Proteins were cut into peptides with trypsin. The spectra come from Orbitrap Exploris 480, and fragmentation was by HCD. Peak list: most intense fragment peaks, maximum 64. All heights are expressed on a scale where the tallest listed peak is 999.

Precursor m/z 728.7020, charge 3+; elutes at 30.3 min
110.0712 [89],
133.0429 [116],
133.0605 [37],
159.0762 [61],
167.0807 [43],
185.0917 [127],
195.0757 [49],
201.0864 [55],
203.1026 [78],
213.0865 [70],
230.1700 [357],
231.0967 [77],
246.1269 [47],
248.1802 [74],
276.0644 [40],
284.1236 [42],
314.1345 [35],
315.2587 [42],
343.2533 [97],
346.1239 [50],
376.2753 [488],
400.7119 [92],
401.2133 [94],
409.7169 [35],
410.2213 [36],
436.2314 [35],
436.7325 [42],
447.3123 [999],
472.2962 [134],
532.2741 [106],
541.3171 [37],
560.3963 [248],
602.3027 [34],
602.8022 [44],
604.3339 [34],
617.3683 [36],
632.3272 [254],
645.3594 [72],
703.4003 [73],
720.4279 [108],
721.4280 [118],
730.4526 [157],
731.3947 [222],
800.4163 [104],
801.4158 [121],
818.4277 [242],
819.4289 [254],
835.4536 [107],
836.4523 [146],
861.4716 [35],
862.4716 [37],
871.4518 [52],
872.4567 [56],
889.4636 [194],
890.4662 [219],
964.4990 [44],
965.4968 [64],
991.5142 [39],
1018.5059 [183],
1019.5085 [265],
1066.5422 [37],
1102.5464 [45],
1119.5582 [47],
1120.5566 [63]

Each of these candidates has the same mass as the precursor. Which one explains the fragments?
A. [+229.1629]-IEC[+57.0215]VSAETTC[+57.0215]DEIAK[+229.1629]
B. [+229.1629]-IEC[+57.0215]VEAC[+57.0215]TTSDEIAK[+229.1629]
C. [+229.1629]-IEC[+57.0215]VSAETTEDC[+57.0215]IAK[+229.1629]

C, [+229.1629]-IEC[+57.0215]VSAETTEDC[+57.0215]IAK[+229.1629]. b and y ions matched in the spectrum: 12 for A, 7 for B and 14 for C.

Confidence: firm, 99%
Explained peaks:
376.2753 y1
447.3123 y2
560.3963 y3
720.4279 y4
835.4536 y5
964.4990 y6
343.2533 b1
472.2962 b2
632.3272 b3
731.3947 b4
818.4277 b5
889.4636 b6
1018.5059 b7
1119.5582 b8
703.4003 y4-17
409.7169 y5-17(2+)
800.4163 b5-18
871.4518 b6-18
315.2587 a1
604.3339 a3
861.4716 a6
159.0762 internal SA
185.0917 internal TT-18
201.0864 internal AE
203.1026 internal TT
213.0865 internal ET-18
231.0967 internal ET
276.0644 internal DC[+57.0215]
346.1239 internal TED
133.0429 imm. C(cam)
230.1700 intact tag
410.2213 y5-17(2+)+i
819.4289 b5+i
862.4716 a6+i
872.4567 b6-18+i
890.4662 b6+i
1120.5566 b8+i